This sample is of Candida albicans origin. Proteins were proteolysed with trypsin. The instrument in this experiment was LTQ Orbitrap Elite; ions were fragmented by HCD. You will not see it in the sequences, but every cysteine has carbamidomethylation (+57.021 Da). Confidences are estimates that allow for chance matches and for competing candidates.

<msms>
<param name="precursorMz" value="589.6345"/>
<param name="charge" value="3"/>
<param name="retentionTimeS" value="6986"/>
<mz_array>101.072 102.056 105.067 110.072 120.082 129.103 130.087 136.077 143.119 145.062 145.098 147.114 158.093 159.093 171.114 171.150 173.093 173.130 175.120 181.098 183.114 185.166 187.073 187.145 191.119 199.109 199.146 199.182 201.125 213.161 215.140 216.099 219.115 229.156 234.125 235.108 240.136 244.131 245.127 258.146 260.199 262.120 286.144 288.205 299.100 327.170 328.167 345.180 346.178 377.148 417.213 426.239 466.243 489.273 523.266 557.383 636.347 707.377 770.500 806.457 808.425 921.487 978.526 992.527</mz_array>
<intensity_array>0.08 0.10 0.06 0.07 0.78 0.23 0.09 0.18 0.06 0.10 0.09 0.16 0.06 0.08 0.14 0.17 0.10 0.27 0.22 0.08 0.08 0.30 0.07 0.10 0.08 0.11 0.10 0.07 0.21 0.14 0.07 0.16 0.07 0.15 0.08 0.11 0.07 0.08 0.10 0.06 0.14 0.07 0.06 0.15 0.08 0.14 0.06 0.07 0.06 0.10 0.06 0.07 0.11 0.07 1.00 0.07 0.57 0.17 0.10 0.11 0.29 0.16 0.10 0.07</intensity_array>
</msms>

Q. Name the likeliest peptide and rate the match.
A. {"SGVTVADESLTAFNDLK": "near certain, 99%"}

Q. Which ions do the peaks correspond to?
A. immonium E (102.056) | immonium F (120.082) | y1-H2O (129.103) | y1-NH3 (130.087) | b2 (145.062) | y1 (147.114) | internal GVT-H2O (240.136) | b3 (244.131) | internal GVT (258.146) | y2 (260.199) | internal VAD (286.144) | b4-H2O (327.170) | b4 (345.180) | internal FND (377.148) | b5-H2O (426.239) | y4 (489.273) | y6 (707.377) | y7 (808.425)